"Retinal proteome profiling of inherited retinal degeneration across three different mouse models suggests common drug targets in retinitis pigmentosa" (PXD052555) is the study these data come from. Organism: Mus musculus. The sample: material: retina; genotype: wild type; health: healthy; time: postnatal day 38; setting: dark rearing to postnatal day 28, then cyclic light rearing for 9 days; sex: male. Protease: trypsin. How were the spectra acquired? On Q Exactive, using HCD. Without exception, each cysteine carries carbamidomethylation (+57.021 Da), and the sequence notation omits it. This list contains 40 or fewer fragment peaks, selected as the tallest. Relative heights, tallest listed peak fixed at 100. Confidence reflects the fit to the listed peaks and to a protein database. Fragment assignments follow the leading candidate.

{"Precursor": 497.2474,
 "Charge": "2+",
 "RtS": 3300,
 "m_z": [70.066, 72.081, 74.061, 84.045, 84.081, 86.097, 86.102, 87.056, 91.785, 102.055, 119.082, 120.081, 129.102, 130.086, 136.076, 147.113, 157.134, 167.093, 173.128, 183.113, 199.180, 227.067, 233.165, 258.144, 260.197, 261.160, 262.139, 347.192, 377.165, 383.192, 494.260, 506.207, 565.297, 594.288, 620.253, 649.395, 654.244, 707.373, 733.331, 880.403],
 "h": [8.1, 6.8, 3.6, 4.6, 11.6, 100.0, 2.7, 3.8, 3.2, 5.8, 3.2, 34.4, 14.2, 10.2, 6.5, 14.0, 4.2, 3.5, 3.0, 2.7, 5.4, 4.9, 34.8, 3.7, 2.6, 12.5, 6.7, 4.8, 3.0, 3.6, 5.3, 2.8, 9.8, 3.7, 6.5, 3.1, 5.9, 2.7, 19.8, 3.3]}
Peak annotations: [(84.045, "immonium E-H2O"), (84.081, "immonium K-NH3"), (86.097, "immonium L/I"), (87.056, "immonium N"), (102.055, "immonium E"), (120.081, "immonium F"), (129.102, "y1-H2O"), (130.086, "y1-NH3"), (147.113, "y1"), (233.165, "a2"), (261.160, "b2"), (262.139, "y2"), (377.165, "y3"), (506.207, "y4"), (620.253, "y5"), (733.331, "y6"), (880.403, "y7")]
Ranking: {"LFLNEDDK": "high, 99%"}
Theoretical neutral mass: 992.4815 Da; Precursor error: -1.2 ppm; Matched intensity: 74%; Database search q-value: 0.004; Source protein: Glutaminase kidney isoform, mitochondrial (Gls, D3Z7P3); Protein's organism: Mus musculus; Observed mass: 992.480 Da